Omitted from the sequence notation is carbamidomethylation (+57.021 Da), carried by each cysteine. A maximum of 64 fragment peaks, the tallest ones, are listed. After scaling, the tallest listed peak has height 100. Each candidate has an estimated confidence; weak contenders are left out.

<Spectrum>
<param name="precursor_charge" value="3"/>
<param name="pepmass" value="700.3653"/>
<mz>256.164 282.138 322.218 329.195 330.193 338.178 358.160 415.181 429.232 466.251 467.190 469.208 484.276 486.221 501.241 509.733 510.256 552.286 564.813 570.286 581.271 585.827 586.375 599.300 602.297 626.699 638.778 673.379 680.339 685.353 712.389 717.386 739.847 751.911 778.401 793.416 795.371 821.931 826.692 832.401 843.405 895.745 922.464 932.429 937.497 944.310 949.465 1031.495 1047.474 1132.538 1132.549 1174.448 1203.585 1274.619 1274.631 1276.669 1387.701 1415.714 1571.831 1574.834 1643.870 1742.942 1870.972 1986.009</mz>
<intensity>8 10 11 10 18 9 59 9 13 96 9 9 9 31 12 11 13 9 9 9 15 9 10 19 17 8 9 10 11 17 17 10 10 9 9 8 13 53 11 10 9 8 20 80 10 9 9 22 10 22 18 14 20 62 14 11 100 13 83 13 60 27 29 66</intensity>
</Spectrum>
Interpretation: IDEVAALIAATVHDVDHPGR
Probability correct: 50%
Alternative assignments: LDEVAALIAATVHDVDHPGR, probability 50%
Leucine and isoleucine cannot be told apart here.
Marked peaks (top candidate):
- internal AAL, 256.164
- y5-H2O++, 282.138
- y3, 329.195
- b3, 358.160
- internal DEVA, 415.181
- y4, 466.251
- internal HDVD, 467.190
- b5-H2O, 510.256
- y5, 581.271
- b6, 599.300
- y11++, 602.297
- y6, 680.339
- y13-H2O++, 685.353
- b7, 712.389
- y7, 795.371
- y16++, 821.931
- y8, 932.429
- y9, 1031.495
- y10, 1132.549
- y11, 1203.585
- y12, 1274.619
- y13, 1387.701
- y15, 1571.831
- y18, 1870.972
- y19, 1986.009

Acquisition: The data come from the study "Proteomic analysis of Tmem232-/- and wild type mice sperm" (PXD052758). The sample derives from Mus musculus. Sperm lysed in 8 M urea with protease inhibitors, sonicated, BCA-quantified, trypsin-digested, TMT-labelled; UPLC coupled to timsTOF Pro; MaxQuant search against UniProt mouse. Sample conditions: material: sperm from caudal epididymis; time: 8 weeks old; multiplexed genotypes: Tmem232 knockout and wild type. The digesting enzyme was trypsin. The spectra were recorded on timsTOF Pro. Processing: isotope clusters collapsed and converted to charge 1; other peaks left as measured.